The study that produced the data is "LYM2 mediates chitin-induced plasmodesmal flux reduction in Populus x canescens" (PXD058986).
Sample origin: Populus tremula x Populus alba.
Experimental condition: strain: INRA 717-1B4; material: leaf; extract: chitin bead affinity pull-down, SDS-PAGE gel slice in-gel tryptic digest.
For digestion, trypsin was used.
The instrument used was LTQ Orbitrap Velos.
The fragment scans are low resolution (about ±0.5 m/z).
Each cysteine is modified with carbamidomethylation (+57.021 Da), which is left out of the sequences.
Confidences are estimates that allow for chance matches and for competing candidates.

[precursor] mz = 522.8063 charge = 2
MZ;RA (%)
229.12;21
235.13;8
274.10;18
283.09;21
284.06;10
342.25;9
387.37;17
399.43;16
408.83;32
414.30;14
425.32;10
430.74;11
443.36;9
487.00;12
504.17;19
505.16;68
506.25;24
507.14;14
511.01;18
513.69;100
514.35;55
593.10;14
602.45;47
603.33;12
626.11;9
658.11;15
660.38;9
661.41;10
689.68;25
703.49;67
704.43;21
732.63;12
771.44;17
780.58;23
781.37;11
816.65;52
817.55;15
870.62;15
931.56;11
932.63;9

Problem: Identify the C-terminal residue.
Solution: Arginine, i.e. R.

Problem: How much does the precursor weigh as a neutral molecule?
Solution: M = (m/z − 1.00728) × 2 = 1043.598 Da.

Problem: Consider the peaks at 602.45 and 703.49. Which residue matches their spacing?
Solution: That is a gap of 101.04, so it matches threonine (T) (residue mass 101.05).

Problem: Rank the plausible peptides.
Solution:
1. IDLTSQIVR, 99%

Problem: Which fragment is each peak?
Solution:
ion	m/z
p-H2O++	513.69
y6+	703.49
y7+	816.65
y5+	602.45
y7++	408.83
b2+	229.12
y6+ isotope	704.43
y2+	274.10
y3+	387.37
b7+	771.44
y7+ isotope	817.55
b8+	870.62
y5+ isotope	603.33
y8+	931.56
b4-H2O+	425.32
b4+	443.36
b3+	342.25

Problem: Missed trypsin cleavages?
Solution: No.

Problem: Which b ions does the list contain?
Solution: b2, b3, b4, b7 and b8.

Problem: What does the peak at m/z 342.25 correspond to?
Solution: The peak at m/z 342.25 comes from b3+, that is, the first 3 residues (IDL), charge 1+.

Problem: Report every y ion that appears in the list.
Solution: y2, y3, y5, y6, y7 and y8.